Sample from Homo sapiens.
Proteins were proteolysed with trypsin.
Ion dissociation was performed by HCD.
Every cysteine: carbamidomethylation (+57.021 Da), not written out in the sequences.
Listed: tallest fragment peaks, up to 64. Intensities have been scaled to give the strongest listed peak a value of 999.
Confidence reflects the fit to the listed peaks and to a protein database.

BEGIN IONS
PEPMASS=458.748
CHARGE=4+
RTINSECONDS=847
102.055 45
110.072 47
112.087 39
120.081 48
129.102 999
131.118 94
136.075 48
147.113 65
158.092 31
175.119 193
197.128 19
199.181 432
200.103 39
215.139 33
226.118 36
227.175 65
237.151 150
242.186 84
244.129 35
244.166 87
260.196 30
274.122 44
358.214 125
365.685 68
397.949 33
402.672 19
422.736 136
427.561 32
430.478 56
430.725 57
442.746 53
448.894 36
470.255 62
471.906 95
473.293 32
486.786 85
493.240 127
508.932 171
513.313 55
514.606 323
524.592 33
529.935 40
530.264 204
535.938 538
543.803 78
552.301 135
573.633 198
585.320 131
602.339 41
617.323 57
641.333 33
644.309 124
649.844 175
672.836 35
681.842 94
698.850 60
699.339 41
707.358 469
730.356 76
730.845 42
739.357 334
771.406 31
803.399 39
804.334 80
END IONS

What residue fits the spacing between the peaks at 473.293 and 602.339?
A gap of 129.046 fits glutamate (E), residue mass 129.043.

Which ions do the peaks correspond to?
535.938 y13^3, 707.358 y12-CH4SO^2, 199.181 a2, 739.357 y12^2, 573.633 y14^3, 175.119 y1, 649.844 y11-CH4SO^2, 237.151 y4^2, 422.736 y7^2, 585.320 y10-CH4SO^2, 493.240 y12^3, 358.214 y6^2, 681.842 y11^2, 486.786 y8^2, 242.186 internal-LK, 543.803 y9^2, 730.356 y12-H2O^2, 227.175 b2, 430.725 y14^4 13C, 617.323 y10^2, 430.478 y14^4, 442.746 p-CH4SO^4, 102.055 imm E, 730.845 y12-NH3^2, 602.339 y5, 112.087 imm R-NH3, 803.399 y13^2, 672.836 y11-H2O^2, 244.129 internal-KD, 473.293 y4, 158.092 y1-NH3, 771.406 y13-CH4SO^2

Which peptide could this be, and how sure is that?
ILKDEM[Oxidation]NKEIEAARR
ID confidence: secure